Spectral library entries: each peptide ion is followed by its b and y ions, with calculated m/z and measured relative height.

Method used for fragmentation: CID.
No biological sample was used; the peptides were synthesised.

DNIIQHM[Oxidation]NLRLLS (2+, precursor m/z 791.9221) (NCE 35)
[230.077, 3%] (b2)
[332.218, 1%] (y3)
[343.161, 9%] (b3)
[358.227, 1%] (y6(2+))
[361.185, 1%] (b6(2+))
[456.245, 5%] (b4)
[488.319, 8%] (y4)
[491.724, 1%] (b8(2+))
[500.274, 3%] (y8(2+))
[548.266, 2%] (b9(2+))
[564.303, 2%] (y9(2+))
[584.304, 4%] (b5)
[601.403, 4%] (y5)
[620.845, 5%] (y10(2+))
[626.317, 19%] (b10(2+))
[677.387, 11%] (y11(2+))
[682.859, 38%] (b11(2+))
[715.446, 10%] (y6)
[721.363, 10%] (b6)
[734.409, 32%] (y12(2+))
[739.401, 100%] (b12(2+))
[862.482, 9%] (y7)
[868.398, 7%] (b7)
[982.441, 3%] (b8)
[999.540, 18%] (y8)
[1095.525, 5%] (b9)
[1127.599, 12%] (y9)
[1240.683, 4%] (y10)
[1251.626, 1%] (b10)
[1353.767, 1%] (y11)
[1364.710, 1%] (b11)

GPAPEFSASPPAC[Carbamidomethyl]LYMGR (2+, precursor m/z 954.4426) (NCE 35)
[323.171, 1%] (b4)
[363.181, 2%] (y3)
[452.214, 1%] (b5)
[526.244, 4%] (y4)
[532.754, 3%] (y9(2+))
[576.270, 1%] (y10(2+))
[599.282, 4%] (b6)
[611.789, 1%] (y11(2+))
[639.328, 3%] (y5)
[655.305, 1%] (y12(2+))
[686.314, 3%] (b7)
[757.352, 8%] (b8)
[793.361, 1%] (y14(2+))
[799.359, 5%] (y6)
[841.887, 59%] (y15(2+))
[844.384, 21%] (b9)
[870.396, 1%] (y7)
[877.405, 7%] (y16(2+))
[941.436, 1%] (b10)
[967.449, 6%] (y8)
[1038.489, 1%] (b11)
[1064.502, 100%] (y9)
[1109.526, 2%] (b12)
[1151.534, 36%] (y10)
[1222.571, 15%] (y11)
[1269.557, 1%] (b13)
[1309.603, 16%] (y12)
[1382.641, 2%] (b14)
[1456.671, 7%] (y13)
[1545.704, 2%] (b15)
[1585.714, 1%] (y14)
[1676.745, 2%] (b16)
[1682.766, 2%] (y15)
[1733.766, 1%] (b17)
[1753.804, 1%] (y16)

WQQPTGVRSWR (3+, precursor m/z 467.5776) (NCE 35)
[175.119, 1%] (y1)
[181.103, 1%] (y2(2+))
[302.669, 1%] (y4(2+))
[315.145, 29%] (b2)
[352.204, 1%] (y5(2+))
[361.198, 1%] (y2)
[380.714, 2%] (y6(2+))
[443.204, 9%] (b3)
[479.764, 50%] (y8(2+))
[540.257, 1%] (b4)
[543.794, 100%] (y9(2+))
[607.823, 22%] (y10(2+))
[613.807, 1%] (b10(2+))
[641.304, 1%] (b5)
[703.400, 1%] (y5)
[760.421, 1%] (y6)
[1040.527, 1%] (b9)

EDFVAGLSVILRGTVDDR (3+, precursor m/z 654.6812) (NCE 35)
[203.090, 1%] (y3(2+))
[245.077, 3%] (b2)
[252.624, 1%] (y4(2+))
[290.146, 4%] (y2)
[303.148, 1%] (y5(2+))
[392.145, 4%] (b3)
[405.173, 2%] (y3)
[409.709, 5%] (y7(2+))
[466.251, 6%] (y8(2+))
[491.214, 3%] (b4)
[504.241, 3%] (y4)
[522.793, 9%] (y9(2+))
[562.251, 6%] (b5)
[572.328, 10%] (y10(2+))
[605.289, 2%] (y5)
[615.844, 31%] (y11(2+))
[619.272, 4%] (b6)
[662.310, 4%] (y6)
[672.386, 10%] (y12(2+))
[679.377, 1%] (b13(2+))
[700.896, 49%] (y13(2+))
[729.901, 1%] (b14(2+))
[732.356, 3%] (b7)
[736.415, 100%] (y14(2+))
[779.435, 2%] (b15(2+))
[785.949, 18%] (y15(2+))
[818.411, 1%] (y7)
[819.388, 2%] (b8)
[836.949, 5%] (b16(2+))
[859.483, 16%] (y16(2+))
[894.462, 1%] (b17(2+))
[916.997, 1%] (y17(2+))
[918.457, 2%] (b9)
[1031.541, 1%] (b10)
[1044.580, 1%] (y9)
[1143.648, 1%] (y10)
[1144.625, 1%] (b11)
[1300.726, 1%] (b12)

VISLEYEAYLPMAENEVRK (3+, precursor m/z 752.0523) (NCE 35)
[213.160, 1%] (b2)
[266.166, 1%] (y4(2+))
[300.192, 1%] (b3)
[303.214, 1%] (y2)
[323.188, 1%] (y5(2+))
[387.709, 1%] (y6(2+))
[402.282, 1%] (y3)
[413.276, 1%] (b4)
[488.748, 1%] (y8(2+))
[531.325, 1%] (y4)
[542.318, 2%] (b5)
[593.816, 3%] (y10(2+))
[645.368, 1%] (y5)
[675.348, 7%] (y11(2+))
[705.382, 1%] (b6)
[710.866, 3%] (y12(2+))
[774.410, 1%] (y6)
[775.388, 8%] (y13(2+))
[834.424, 1%] (b7)
[845.448, 1%] (y7)
[856.919, 25%] (y14(2+))
[905.461, 1%] (b8)
[921.441, 19%] (y15(2+))
[976.488, 1%] (y8)
[977.983, 8%] (y16(2+))
[1021.499, 100%] (y17(2+))
[1068.525, 1%] (b9)
[1073.541, 1%] (y9)
[1078.041, 2%] (y18(2+))
[1181.609, 1%] (b10)
[1186.625, 1%] (y10)

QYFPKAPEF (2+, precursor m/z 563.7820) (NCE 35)
[166.086, 11%] (y1)
[292.129, 17%] (b2)
[295.129, 3%] (y2)
[296.160, 1%] (y5(2+))
[344.687, 21%] (y6(2+))
[368.195, 1%] (b6(2+))
[392.182, 23%] (y3)
[418.221, 15%] (y7(2+))
[439.198, 20%] (b3)
[463.219, 8%] (y4)
[481.243, 17%] (b8(2+))
[499.753, 1%] (y8(2+))
[536.250, 8%] (b4)
[591.314, 14%] (y5)
[664.345, 1%] (b5)
[688.366, 100%] (y6)
[735.382, 4%] (b6)
[832.435, 2%] (b7)
[835.435, 30%] (y7)
[961.478, 8%] (b8)
[998.498, 1%] (y8)

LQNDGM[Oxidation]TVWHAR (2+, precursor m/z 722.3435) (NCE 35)
[242.150, 12%] (b2)
[246.156, 10%] (y2)
[356.193, 3%] (b3)
[383.215, 36%] (y3)
[385.209, 1%] (y6(2+))
[471.220, 22%] (b4)
[487.237, 9%] (y8(2+))
[528.241, 6%] (b5)
[544.751, 2%] (y9(2+))
[569.294, 100%] (y4)
[601.772, 54%] (y10(2+))
[635.288, 2%] (b11(2+))
[665.802, 6%] (y11(2+))
[668.363, 19%] (y5)
[675.277, 5%] (b6)
[769.410, 19%] (y6)
[776.324, 3%] (b7)
[875.393, 11%] (b8)
[916.446, 5%] (y7)
[973.467, 62%] (y8)
[1061.472, 6%] (b9)
[1088.494, 14%] (y9)
[1198.531, 16%] (b10)
[1202.537, 43%] (y10)
[1269.568, 9%] (b11)
[1330.596, 1%] (y11)

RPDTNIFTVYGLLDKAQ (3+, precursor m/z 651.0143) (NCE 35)
[218.114, 2%] (y2)
[231.121, 1%] (y4(2+))
[254.161, 1%] (b2)
[287.663, 1%] (y5(2+))
[344.205, 1%] (y6(2+))
[346.208, 3%] (y3)
[349.185, 1%] (b6(2+))
[369.188, 1%] (b3)
[372.716, 1%] (y7(2+))
[422.719, 1%] (b7(2+))
[454.248, 4%] (y8(2+))
[461.235, 22%] (y4)
[470.236, 1%] (b4)
[473.243, 2%] (b8(2+))
[503.782, 1%] (y9(2+))
[522.777, 6%] (b9(2+))
[554.306, 1%] (y10(2+))
[574.320, 16%] (y5)
[584.279, 1%] (b5)
[604.309, 15%] (b10(2+))
[627.840, 1%] (y11(2+))
[632.820, 16%] (b11(2+))
[684.382, 1%] (y12(2+))
[687.404, 5%] (y6)
[689.362, 24%] (b12(2+))
[697.363, 1%] (b6)
[741.404, 1%] (y13(2+))
[744.425, 13%] (y7)
[745.904, 41%] (b13(2+))
[803.417, 13%] (b14(2+))
[844.431, 1%] (b7)
[867.465, 22%] (b15(2+))
[897.967, 1%] (y16(2+))
[902.983, 100%] (b16(2+))
[907.488, 6%] (y8)
[945.479, 1%] (b8)
[1006.557, 1%] (y9)
[1044.547, 5%] (b9)
[1107.604, 1%] (y10)
[1207.611, 1%] (b10)
[1254.673, 1%] (y11)
[1264.632, 1%] (b11)
[1377.716, 1%] (b12)
[1490.800, 1%] (b13)
[1605.827, 1%] (b14)

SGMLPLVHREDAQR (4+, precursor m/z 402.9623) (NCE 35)
[145.061, 7%] (b2)
[152.092, 1%] (y2(2+))
[175.119, 1%] (y1)
[245.124, 4%] (y4(2+))
[276.101, 5%] (b3)
[303.178, 1%] (y2)
[304.486, 3%] (y7(3+))
[309.646, 1%] (y5(2+))
[331.188, 1%] (b9(3+))
[337.509, 3%] (y8(3+))
[374.203, 3%] (b10(3+))
[374.215, 3%] (y3)
[375.204, 2%] (y9(3+))
[387.696, 2%] (y6(2+))
[389.185, 2%] (b4)
[407.555, 38%] (y10(3+))
[418.228, 1%] (b8(2+))
[445.249, 91%] (y11(3+))
[456.226, 11%] (y7(2+))
[478.910, 1%] (b13(3+))
[486.238, 2%] (b5)
[488.930, 100%] (y12(3+))
[489.242, 100%] (y4)
[496.279, 1%] (b9(2+))
[505.760, 19%] (y8(2+))
[507.937, 56%] (y13(3+))
[562.302, 9%] (y9(2+))
[599.322, 2%] (b6)
[610.828, 42%] (y10(2+))
[618.284, 1%] (y5)
[618.314, 1%] (b11(2+))
[667.370, 4%] (y11(2+))
[698.391, 1%] (b7)
[761.401, 1%] (y13(2+))

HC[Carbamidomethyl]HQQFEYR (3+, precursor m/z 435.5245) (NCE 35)
[175.119, 87%] (y1)
[218.082, 16%] (b3(2+))
[234.116, 10%] (y3(2+))
[282.111, 42%] (b4(2+))
[298.097, 22%] (b2)
[307.650, 19%] (y4(2+))
[338.182, 100%] (y2)
[346.140, 65%] (b5(2+))
[371.680, 30%] (y5(2+))
[419.674, 53%] (b6(2+))
[467.225, 32%] (y3)
[484.196, 68%] (b7(2+))
[504.238, 21%] (y7(2+))
[563.214, 26%] (b4)
[565.727, 21%] (b8(2+))
[584.254, 43%] (y8(2+))
[614.293, 90%] (y4)
[691.273, 8%] (b5)
[742.352, 24%] (y5)
[838.341, 1%] (b6)
[870.410, 5%] (y6)
[967.384, 1%] (b7)

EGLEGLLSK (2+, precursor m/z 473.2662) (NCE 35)
[147.113, 4%] (y1)
[187.071, 2%] (b2)
[230.660, 1%] (y4(2+))
[234.145, 58%] (y2)
[259.171, 1%] (y5(2+))
[300.155, 11%] (b3)
[323.692, 1%] (y6(2+))
[347.229, 63%] (y3)
[380.234, 7%] (y7(2+))
[408.745, 1%] (y8(2+))
[429.198, 4%] (b4)
[460.313, 6%] (y4)
[486.219, 1%] (b5)
[517.334, 100%] (y5)
[599.304, 1%] (b6)
[646.377, 21%] (y6)
[712.388, 3%] (b7)
[759.461, 2%] (y7)
[799.420, 1%] (b8)
[816.483, 1%] (y8)

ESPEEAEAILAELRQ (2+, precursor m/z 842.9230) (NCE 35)
[303.178, 9%] (y2)
[314.135, 1%] (b3)
[416.262, 28%] (y3)
[443.177, 2%] (b4)
[457.277, 1%] (y8(2+))
[545.304, 42%] (y4)
[557.317, 1%] (y10(2+))
[572.220, 4%] (b5)
[616.341, 72%] (y5)
[621.838, 1%] (y11(2+))
[643.257, 7%] (b6)
[686.359, 1%] (y12(2+))
[729.425, 83%] (y6)
[734.886, 100%] (y13(2+))
[769.888, 100%] (b14(2+))
[772.300, 10%] (b7)
[778.402, 4%] (y14(2+))
[842.509, 1%] (y7)
[913.547, 25%] (y8)
[956.421, 40%] (b9)
[1042.589, 22%] (y9)
[1069.505, 39%] (b10)
[1113.626, 17%] (y10)
[1140.542, 28%] (b11)
[1242.669, 6%] (y11)
[1269.584, 17%] (b12)
[1371.711, 2%] (y12)
[1382.669, 10%] (b13)
[1468.764, 2%] (y13)
[1538.770, 7%] (b14)
[1555.796, 1%] (y14)